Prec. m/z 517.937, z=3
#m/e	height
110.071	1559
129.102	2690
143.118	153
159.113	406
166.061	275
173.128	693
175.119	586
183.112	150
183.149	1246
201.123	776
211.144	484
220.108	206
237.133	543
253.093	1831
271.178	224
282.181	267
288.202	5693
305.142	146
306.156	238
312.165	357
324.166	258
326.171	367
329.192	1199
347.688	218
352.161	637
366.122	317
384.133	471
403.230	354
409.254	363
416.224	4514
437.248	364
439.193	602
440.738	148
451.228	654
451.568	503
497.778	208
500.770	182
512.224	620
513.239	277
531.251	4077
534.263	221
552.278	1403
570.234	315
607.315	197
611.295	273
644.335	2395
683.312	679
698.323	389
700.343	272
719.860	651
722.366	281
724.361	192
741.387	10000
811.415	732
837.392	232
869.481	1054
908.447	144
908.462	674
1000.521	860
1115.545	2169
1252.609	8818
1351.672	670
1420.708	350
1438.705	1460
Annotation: y(1) 175.119, y(3) 329.192, y(4) 416.224, y(5) 531.251, y(6) 644.335, y(7) 741.387, y(8) 869.481, y(9) 1000.521, y(9)^2 500.770, y(10) 1115.545, y(11) 1252.609, y(12) 1351.672, y(12)^3 451.228, y(13) 1438.705, y(13)^2 719.860, b(2) 201.123, b(4) 437.248, b(5) 552.278, b(6) 683.312, b(7) 811.415, b(8) 908.462, y(3)-17 312.165, y(5)-18 513.239, y(7)-17 724.361, y(13)-18 1420.708, b(2)-18 183.112, b(3)-18 282.181, b(5)-18 534.263, a(2) 173.128, a(4) 409.254, internal PL-28 183.149, internal PL 211.144, internal VH 237.133, internal HD 253.093, internal SVH-18 306.156, internal SVH 324.166, internal PLD 326.171, internal VHD 352.161, internal HDM 384.133, internal SVHD 439.193, internal HDMK 512.224, imm. H 110.071
Proposed peptides:
1) LSVHDMKPLDSPGR 0.99
Modifications: none | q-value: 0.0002 | Observed mass: 1550.789 Da | Stretches of unproven order: P12-G13

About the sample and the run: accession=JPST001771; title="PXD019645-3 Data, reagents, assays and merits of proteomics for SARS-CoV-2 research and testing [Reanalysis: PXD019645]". Conditions of this sample: material: cells. Protease: trypsin. These spectra were measured on Orbitrap Fusion Lumos.